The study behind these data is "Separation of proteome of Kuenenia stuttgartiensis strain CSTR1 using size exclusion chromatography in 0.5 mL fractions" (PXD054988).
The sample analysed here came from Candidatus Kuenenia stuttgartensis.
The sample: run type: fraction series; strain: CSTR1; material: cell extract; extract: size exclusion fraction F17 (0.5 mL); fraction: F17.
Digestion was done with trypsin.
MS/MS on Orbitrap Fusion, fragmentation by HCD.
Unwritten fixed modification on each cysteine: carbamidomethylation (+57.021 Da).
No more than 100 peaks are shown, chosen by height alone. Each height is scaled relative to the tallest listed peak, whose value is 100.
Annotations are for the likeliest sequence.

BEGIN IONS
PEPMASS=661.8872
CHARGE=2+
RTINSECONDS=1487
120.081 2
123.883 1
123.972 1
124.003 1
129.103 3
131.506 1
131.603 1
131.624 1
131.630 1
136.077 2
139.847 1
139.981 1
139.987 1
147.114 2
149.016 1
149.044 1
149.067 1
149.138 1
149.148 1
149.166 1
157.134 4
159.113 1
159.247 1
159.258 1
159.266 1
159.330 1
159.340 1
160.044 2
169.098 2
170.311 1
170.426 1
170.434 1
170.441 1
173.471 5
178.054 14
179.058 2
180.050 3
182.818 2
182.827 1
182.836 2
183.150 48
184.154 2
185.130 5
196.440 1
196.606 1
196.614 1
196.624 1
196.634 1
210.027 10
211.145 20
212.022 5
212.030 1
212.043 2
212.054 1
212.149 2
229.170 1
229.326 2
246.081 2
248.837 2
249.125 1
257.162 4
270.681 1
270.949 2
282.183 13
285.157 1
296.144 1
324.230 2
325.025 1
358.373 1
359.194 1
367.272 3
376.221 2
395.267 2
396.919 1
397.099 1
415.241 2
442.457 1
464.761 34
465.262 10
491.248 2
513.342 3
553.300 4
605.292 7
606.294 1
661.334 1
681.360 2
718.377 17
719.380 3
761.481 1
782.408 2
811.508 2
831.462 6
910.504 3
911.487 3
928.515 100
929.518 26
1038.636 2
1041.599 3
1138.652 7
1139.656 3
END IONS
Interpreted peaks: y8 at 928.515 | int(PI-CO) at 183.150 | y8^2+ at 464.761 | y8 13C at 929.518 | int(PI) at 211.145 | y6 at 718.377 | b3 at 282.183 | y8^2+ 13C at 465.262 | y5 at 605.292 | y10 at 1138.652 | y7 at 831.462 | b2 at 185.130 | a2 at 157.134 | int(PIIND) at 553.300 | a4 at 367.272 | y8-NH3 at 911.487 | y9 at 1041.599 | y10 13C at 1139.656 | y8-H2O at 910.504 | y1-H2O at 129.103 | y6 13C at 719.380 | y3 at 376.221 | y4 at 491.248 | int(PIINDQ) at 681.360 | int(AP) at 169.098 | int(IPI) at 324.230 | b4 at 395.267 | int(PI-CO) 13C at 184.154 | y1 at 147.114 | y5 13C at 606.294 | y3-NH3 at 359.194
Matches:
- LAPIPIINDQTK (prob. 0.99)
Mods: none
Chemical formula: C60H103N15O18
Precursor error: -0.5 ppm
Organism: Kuenenia stuttgartiensis